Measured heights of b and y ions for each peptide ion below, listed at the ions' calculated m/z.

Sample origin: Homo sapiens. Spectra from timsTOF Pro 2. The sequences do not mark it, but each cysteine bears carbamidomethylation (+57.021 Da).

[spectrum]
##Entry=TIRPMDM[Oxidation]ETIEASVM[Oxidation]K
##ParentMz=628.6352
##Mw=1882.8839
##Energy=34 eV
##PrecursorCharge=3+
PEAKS
294.148; 489 <y2>,
371.240; 601 <b3>,
480.249; 419 <y4>,
495.723; 559 <b8²⁺>,
546.247; 810 <b9²⁺>,
551.286; 482 <y5>,
599.333; 147 <b5>,
643.286; 321 <y11²⁺>,
680.328; 531 <y6>,
714.360; 678 <b6>,
793.412; 999 <y7>,
861.396; 629 <b7>,
891.925; 719 <y15²⁺>,
894.460; 259 <y8>,
990.438; 384 <b8>,
1023.503; 797 <y9>,
1091.486; 356 <b9>

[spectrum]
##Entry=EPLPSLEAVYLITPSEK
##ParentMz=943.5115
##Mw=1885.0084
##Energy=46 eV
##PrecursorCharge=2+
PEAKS
227.103; 378 <b2>,
276.155; 373 <y2>,
340.187; 537 <b3>,
363.187; 621 <y3>,
437.239; 442 <b4>,
460.240; 597 <y4>,
561.288; 706 <y5>,
637.356; 462 <b6>,
674.372; 249 <y6>,
766.398; 537 <b7>,
787.456; 333 <y7>,
837.435; 298 <b8>,
936.504; 567 <b9>,
950.519; 999 <y8>,
1049.588; 388 <y9>,
1099.567; 268 <b10>,
1120.625; 641 <y10>,
1212.651; 259 <b11>,
1249.667; 388 <y11>,
1325.735; 278 <b12>,
1362.751; 308 <y12>,
1426.783; 119 <b13>,
1449.784; 209 <y13>,
1546.836; 810 <y14>,
1659.920; 184 <y15>

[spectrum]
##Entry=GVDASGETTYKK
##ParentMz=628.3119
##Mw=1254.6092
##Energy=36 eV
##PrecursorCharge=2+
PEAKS
272.124; 285 <b3>,
343.161; 424 <b4>,
438.271; 999 <y3>,
539.319; 360 <y4>,
616.257; 493 <b7>,
640.366; 443 <y5>,
769.409; 468 <y6>,
826.430; 702 <y7>,
913.463; 544 <y8>,
984.500; 367 <y9>,
1099.527; 449 <y10>

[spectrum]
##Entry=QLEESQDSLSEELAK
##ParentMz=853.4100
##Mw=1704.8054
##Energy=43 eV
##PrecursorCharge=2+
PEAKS
331.234; 516 <y3>,
460.277; 881 <y4>,
500.235; 612 <b4>,
587.267; 741 <b5>,
589.319; 580 <y5>,
676.351; 999 <y6>,
715.326; 537 <b6>,
789.435; 956 <y7>,
876.467; 956 <y8>,
991.494; 634 <y9>,
1030.469; 451 <b9>,
1119.553; 806 <y10>,
1206.585; 365 <y11>,
1246.543; 516 <b11>,
1335.627; 301 <y12>,
1375.586; 677 <b12>,
1464.670; 666 <y13>

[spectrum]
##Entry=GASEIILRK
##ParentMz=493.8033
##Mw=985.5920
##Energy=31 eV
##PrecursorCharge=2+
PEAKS
303.214; 670 <y2>,
345.140; 535 <b4>,
416.298; 629 <y3>,
529.382; 999 <y4>,
642.466; 729 <y5>,
771.509; 482 <y6>,
840.494; 435 <b8>,
858.541; 570 <y7>

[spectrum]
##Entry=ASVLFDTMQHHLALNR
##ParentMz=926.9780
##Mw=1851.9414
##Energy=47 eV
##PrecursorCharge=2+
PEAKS
473.283; 999 <y4>,
518.297; 299 <b5>,
586.367; 162 <y5>,
723.426; 948 <y6>,
860.485; 452 <y7>,
988.544; 435 <y8>,
1119.584; 359 <y9>

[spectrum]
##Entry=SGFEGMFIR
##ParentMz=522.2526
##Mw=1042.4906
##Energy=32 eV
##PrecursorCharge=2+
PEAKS
288.203; 263 <y2>,
292.129; 251 <b3>,
421.172; 259 <b4>,
435.271; 312 <y3>,
566.312; 189 <y4>,
623.333; 617 <y5>,
752.376; 999 <y6>,
899.444; 333 <y7>,
956.466; 411 <y8>

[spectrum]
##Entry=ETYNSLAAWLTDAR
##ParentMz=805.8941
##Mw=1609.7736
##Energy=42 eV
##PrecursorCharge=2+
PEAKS
575.315; 991 <y5>,
708.320; 576 <b6>,
761.394; 474 <y6>,
832.431; 999 <y7>,
903.468; 195 <y8>,
1016.552; 372 <y9>,
1103.584; 161 <y10>,
1217.627; 415 <y11>,
1380.691; 754 <y12>

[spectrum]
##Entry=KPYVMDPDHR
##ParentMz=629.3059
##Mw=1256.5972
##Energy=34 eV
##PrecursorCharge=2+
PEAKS
312.178; 451 <y2>,
488.287; 240 <b4>,
524.258; 999 <y4>,
734.354; 856 <b6>,
770.325; 458 <y6>,
869.393; 436 <y7>,
946.434; 383 <b8>,
1032.457; 413 <y8>,
1129.510; 293 <y9>

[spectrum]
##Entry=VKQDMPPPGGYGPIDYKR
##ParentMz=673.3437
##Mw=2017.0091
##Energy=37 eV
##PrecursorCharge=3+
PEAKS
581.304; 382 <y4>,
602.297; 444 <b5>,
611.814; 506 <y11²⁺>,
694.388; 808 <y5>,
699.349; 462 <b6>,
708.867; 542 <y13²⁺>,
791.441; 999 <y6>,
848.462; 253 <y7>,
858.409; 623 <b16²⁺>,
1007.498; 216 <b10>,
1125.569; 358 <y10>,
1222.621; 154 <y11>,
1227.583; 574 <b12>

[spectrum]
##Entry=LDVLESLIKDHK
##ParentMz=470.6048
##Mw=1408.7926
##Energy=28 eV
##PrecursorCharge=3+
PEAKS
284.172; 999 <y2>,
328.187; 359 <b3>,
485.272; 460 <y8²⁺>,
506.308; 489 <b9²⁺>,
527.294; 216 <y4>,
541.814; 568 <y9²⁺>,
591.348; 546 <y10²⁺>,
640.378; 352 <y5>,
648.862; 633 <y11²⁺>,
753.462; 309 <y6>,
840.494; 309 <y7>,
969.536; 137 <y8>,
1082.620; 431 <y9>,
1126.635; 65 <b10>

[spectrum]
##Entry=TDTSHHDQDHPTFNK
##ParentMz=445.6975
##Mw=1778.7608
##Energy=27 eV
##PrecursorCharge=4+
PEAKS
261.156; 938 <y2>,
303.666; 629 <y5²⁺>,
340.143; 617 <b6²⁺>,
372.195; 493 <y6²⁺>,
408.224; 364 <y3>,
493.738; 752 <y8²⁺>,
509.272; 654 <y4>,
519.200; 999 <b9²⁺>,
542.221; 469 <b5>,
551.252; 728 <y9²⁺>,
606.325; 456 <y5>,
619.781; 777 <y10²⁺>,
686.779; 413 <b12²⁺>,
688.311; 518 <y11²⁺>,
731.827; 734 <y12²⁺>,
743.383; 432 <y6>,
794.306; 284 <b7>,
858.410; 679 <y7>,
1037.392; 395 <b9>,
1101.496; 154 <y9>

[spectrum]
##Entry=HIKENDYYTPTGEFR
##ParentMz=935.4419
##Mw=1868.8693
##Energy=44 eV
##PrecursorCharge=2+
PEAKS
379.245; 784 <b3>,
508.288; 619 <b4>,
706.352; 847 <y6>,
737.358; 569 <b6>,
807.400; 493 <y7>,
900.421; 999 <b7>,
1133.526; 519 <y9>,
1164.532; 835 <b9>